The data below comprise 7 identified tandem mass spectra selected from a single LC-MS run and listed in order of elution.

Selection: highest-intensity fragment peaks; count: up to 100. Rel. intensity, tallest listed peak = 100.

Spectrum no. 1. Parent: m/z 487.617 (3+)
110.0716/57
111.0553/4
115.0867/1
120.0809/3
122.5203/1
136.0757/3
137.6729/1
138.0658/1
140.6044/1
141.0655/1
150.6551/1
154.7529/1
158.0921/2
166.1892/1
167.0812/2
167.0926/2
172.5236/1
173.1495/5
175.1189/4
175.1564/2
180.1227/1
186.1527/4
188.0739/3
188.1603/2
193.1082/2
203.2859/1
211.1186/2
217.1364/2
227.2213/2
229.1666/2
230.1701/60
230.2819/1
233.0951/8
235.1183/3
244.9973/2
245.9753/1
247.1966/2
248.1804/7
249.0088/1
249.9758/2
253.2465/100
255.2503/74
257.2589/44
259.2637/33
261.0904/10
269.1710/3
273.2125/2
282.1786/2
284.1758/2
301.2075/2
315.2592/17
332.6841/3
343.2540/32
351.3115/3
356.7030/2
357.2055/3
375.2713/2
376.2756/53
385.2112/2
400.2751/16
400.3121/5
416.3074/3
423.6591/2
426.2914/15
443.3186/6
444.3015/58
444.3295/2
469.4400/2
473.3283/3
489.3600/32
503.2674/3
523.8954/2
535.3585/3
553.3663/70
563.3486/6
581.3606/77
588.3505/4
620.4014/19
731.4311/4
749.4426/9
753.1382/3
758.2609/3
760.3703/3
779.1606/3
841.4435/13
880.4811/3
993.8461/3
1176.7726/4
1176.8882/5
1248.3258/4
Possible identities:
  (+229.16)-ITHMEMIK(+229.16), probability 99%
Modified residues: a TMT 6/10/11-plex tag on the N-terminus and a TMT 6/10/11-plex tag on K8
Calculated monoisotopic mass: 1459.8297 Da
Bonds covered: 7 of 7
Order not fixed by the main ion series: none
Peak identities:
110.0716  H immonium
230.1701  intact tag
233.0951  int(ME-28)
261.0904  int(ME)
282.1786  b3-18(2+)
315.2592  a1
343.2540  b1
356.7030  b4(2+)
376.2756  y1
416.3074  a2
426.2914  b2-18
444.3015  b2
489.3600  y2
553.3663  a3
563.3486  b3-18
581.3606  b3
620.4014  y3
731.4311  y4-18
749.4426  y4
841.4435  b5
880.4811  y5

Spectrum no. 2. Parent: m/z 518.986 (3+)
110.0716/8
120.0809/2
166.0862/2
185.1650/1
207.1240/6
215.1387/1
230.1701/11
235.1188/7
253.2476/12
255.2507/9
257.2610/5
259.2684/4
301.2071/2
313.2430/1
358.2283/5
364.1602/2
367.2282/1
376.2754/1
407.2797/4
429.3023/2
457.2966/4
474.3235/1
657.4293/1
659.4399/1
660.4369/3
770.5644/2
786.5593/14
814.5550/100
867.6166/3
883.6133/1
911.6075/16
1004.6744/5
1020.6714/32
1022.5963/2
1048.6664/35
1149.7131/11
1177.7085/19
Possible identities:
  (+229.16)-AGVK(+229.16)PHELVF, probability 99%
Modified residues: a TMT 6/10/11-plex tag on the N-terminus and a TMT 6/10/11-plex tag on K4
Calculated monoisotopic mass: 1553.9335 Da
Bonds covered: 8 of 9
Order not fixed by the main ion series: L8-V9
Peak identities:
110.0716  H immonium
120.0809  F immonium
166.0862  y1
207.1240  int(PH-28)
230.1701  intact tag
235.1188  int(PH)
301.2071  b1
358.2283  b2
364.1602  int(PHE)
429.3023  a3
457.2966  b3
786.5593  a4
814.5550  b4
883.6133  a5
911.6075  b5
1020.6714  a6
1048.6664  b6
1149.7131  a7
1177.7085  b7

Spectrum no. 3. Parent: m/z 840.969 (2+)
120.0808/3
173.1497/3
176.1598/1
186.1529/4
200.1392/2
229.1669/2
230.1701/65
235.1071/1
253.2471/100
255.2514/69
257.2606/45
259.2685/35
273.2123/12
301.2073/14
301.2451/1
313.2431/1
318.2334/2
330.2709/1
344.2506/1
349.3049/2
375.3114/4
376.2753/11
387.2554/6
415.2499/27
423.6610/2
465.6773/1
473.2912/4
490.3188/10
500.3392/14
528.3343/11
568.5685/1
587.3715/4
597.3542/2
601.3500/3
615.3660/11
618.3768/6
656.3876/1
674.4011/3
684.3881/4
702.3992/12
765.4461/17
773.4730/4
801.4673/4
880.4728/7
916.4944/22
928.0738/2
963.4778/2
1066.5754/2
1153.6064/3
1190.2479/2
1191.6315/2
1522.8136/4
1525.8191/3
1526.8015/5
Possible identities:
  (+229.16)-ANLSSVDFQNK(+229.16), probability 99%
Modified residues: a TMT 6/10/11-plex tag on the N-terminus and a TMT 6/10/11-plex tag on K11
Calculated monoisotopic mass: 1679.9248 Da
Bonds covered: 10 of 10
Order not fixed by the main ion series: none
Peak identities:
120.0808  F immonium
230.1701  intact tag
273.2123  a1
301.2073  b1
376.2753  y1
387.2554  a2
415.2499  b2
473.2912  y2-17
490.3188  y2
500.3392  a3
528.3343  b3
587.3715  a4
597.3542  b4-18
601.3500  y3-17
615.3660  b4
618.3768  y3
674.4011  a5
684.3881  b5-18
702.3992  b5
765.4461  y4
773.4730  a6
801.4673  b6
880.4728  y5
916.4944  b7
1066.5754  y7
1153.6064  y8
1191.6315  b9

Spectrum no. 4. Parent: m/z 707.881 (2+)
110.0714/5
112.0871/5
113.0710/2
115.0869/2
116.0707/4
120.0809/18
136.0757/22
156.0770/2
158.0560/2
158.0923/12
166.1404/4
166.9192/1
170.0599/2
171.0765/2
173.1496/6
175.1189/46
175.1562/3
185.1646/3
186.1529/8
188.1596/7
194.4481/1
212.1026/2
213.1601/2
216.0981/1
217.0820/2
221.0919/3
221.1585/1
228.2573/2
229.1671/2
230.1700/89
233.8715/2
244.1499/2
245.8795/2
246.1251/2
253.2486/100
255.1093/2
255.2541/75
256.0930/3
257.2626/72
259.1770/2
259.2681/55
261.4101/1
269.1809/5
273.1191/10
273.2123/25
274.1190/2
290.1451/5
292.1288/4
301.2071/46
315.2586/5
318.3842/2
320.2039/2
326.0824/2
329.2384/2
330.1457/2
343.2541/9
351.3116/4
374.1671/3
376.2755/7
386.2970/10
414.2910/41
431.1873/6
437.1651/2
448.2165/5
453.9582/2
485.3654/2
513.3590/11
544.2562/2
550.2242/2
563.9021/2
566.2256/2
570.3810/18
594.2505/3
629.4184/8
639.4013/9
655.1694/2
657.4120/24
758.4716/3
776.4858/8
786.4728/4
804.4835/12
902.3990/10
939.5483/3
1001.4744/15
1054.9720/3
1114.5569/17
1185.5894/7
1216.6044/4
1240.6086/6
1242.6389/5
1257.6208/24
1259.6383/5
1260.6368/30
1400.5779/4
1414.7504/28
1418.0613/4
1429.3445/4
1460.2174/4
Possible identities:
  (+229.16)-ALVGSFYGTDR, probability 99%
Modified residues: a TMT 6/10/11-plex tag on the N-terminus
Calculated monoisotopic mass: 1413.7455 Da
Bonds covered: 9 of 10
Order not fixed by the main ion series: G8-T9
Peak identities:
112.0871  R-17 immonium
120.0809  F immonium
136.0757  Y immonium
158.0923  y1-17
175.1189  y1
230.1700  intact tag
273.1191  y2-17
273.2123  a1
274.1190  int(GSF-18)
290.1451  y2
292.1288  int(GSF)
301.2071  b1
374.1671  y3-17
386.2970  a2
414.2910  b2
431.1873  y4-17
437.1651  int(YGTD)
448.2165  y4
485.3654  a3
513.3590  b3
570.3810  b4
594.2505  y5-17
629.4184  a5
639.4013  b5-18
657.4120  b5
776.4858  a6
786.4728  b6-18
804.4835  b6
902.3990  y8
1001.4744  y9
1114.5569  y10
1414.7504  precursor

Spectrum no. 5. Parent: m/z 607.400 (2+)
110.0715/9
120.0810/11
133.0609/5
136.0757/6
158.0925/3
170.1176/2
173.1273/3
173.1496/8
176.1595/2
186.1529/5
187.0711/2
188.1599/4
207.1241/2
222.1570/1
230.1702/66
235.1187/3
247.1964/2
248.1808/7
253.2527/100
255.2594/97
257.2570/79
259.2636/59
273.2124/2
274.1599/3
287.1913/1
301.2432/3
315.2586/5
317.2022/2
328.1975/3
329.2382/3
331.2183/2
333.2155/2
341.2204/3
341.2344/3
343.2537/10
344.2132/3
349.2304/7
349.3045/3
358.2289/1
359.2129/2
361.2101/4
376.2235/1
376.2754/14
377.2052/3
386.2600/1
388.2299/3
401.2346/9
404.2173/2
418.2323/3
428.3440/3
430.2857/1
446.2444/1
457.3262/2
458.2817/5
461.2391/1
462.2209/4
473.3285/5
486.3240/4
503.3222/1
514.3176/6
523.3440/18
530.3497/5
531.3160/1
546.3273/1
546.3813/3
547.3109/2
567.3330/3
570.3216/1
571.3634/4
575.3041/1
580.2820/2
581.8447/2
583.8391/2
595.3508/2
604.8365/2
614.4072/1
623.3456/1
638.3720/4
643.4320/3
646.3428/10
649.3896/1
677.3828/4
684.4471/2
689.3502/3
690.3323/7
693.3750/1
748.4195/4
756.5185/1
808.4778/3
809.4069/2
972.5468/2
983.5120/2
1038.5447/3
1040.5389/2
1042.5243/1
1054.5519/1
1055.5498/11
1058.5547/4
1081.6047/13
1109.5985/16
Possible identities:
  (+229.16)-VELLGPK(+229.16), probability 90%
Modified residues: a TMT 6/10/11-plex tag on the N-terminus and a TMT 6/10/11-plex tag on K7
Calculated monoisotopic mass: 1212.7848 Da
Bonds covered: 6 of 6
Order not fixed by the main ion series: none
Peak identities:
230.1702  intact tag
301.2432  a1
329.2382  b1
376.2754  y1
430.2857  a2
458.2817  b2
473.3285  y2
530.3497  y3
571.3634  b3
643.4320  y4
684.4471  b4
756.5185  y5

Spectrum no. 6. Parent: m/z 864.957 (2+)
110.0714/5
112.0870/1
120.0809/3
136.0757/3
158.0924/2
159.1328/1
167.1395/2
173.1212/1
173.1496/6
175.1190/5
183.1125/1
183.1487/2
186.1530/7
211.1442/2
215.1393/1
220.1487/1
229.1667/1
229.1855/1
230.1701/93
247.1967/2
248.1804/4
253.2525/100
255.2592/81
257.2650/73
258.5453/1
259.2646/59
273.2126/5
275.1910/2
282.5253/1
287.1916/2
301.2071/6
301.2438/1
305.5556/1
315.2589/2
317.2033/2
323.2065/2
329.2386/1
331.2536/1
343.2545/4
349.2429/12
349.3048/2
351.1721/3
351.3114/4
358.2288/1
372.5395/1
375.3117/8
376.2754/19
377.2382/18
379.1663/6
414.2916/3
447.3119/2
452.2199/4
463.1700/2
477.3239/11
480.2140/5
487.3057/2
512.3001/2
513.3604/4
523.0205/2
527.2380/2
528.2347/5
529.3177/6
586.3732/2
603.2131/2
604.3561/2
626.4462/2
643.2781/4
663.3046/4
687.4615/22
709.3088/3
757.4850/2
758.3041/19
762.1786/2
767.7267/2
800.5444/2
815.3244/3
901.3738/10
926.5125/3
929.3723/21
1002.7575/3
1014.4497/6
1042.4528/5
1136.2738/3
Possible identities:
  [+229.1629]-C[+45.9877]TYDGNLPITK[+229.1629], probability 90%
Peak identities:
136.0757  Y immonium
230.1701  intact tag
351.1721  a1
376.2754  y1
379.1663  b1
452.2199  a2
477.3239  y2
480.2140  b2
643.2781  b3
687.4615  y4
758.3041  b4
800.5444  y5
815.3244  b5
901.3738  a6
929.3723  b6
1042.4528  b7

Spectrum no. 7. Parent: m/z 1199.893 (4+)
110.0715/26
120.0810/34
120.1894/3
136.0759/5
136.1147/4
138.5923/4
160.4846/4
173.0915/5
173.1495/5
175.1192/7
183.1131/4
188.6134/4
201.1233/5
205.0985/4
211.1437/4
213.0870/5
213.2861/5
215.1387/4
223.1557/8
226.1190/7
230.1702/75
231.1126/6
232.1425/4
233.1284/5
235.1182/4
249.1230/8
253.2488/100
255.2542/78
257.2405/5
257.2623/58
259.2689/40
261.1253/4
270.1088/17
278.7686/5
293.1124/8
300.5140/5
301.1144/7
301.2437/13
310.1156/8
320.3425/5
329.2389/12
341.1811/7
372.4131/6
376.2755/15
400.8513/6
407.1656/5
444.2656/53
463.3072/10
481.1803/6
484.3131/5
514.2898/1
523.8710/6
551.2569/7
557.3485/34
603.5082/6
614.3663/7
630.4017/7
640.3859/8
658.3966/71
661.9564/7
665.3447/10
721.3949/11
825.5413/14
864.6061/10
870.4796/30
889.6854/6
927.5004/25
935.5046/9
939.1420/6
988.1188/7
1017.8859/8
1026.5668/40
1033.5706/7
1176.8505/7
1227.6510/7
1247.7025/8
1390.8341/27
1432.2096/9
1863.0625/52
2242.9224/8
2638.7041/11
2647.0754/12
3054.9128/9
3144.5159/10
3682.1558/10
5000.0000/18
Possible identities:
  (+229.16)-VDLTPDGVFTFSATAGAGDHLYELNLPLFDK(+229.16)VNVEESK(+229.16), probability 90%
Modified residues: a TMT 6/10/11-plex tag on the N-terminus, a TMT 6/10/11-plex tag on K31 and a TMT 6/10/11-plex tag on K38
Calculated monoisotopic mass: 4795.5205 Da
Bonds covered: 13 of 37
Order not fixed by the main ion series: P5-D6, F9-L26, P27-D30, V32-V34
Peak identities:
110.0715  H immonium
120.0810  F immonium
136.0759  Y immonium
230.1702  intact tag
270.1088  int(PDG)
301.1144  int(GAGD)
301.2437  a1
310.1156  int(GDH)
329.2389  b1
376.2755  y1
444.2656  b2
463.3072  y2
557.3485  b3
630.4017  a4
640.3859  b4-18
658.3966  b4
721.3949  y4
870.4796  b6
927.5004  b7
1026.5668  b8
1033.5706  y7
1390.8341  y8
1863.0625  y12

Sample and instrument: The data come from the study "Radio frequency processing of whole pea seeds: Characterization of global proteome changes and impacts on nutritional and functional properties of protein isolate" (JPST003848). This sample is of Lathyrus oleraceus subsp. oleraceus origin. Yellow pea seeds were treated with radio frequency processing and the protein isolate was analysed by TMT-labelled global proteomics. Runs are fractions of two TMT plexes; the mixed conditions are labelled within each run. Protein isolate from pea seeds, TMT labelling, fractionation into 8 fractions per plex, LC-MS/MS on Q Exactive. The proteins were cleaved with trypsin. Instrument of acquisition: Q Exactive.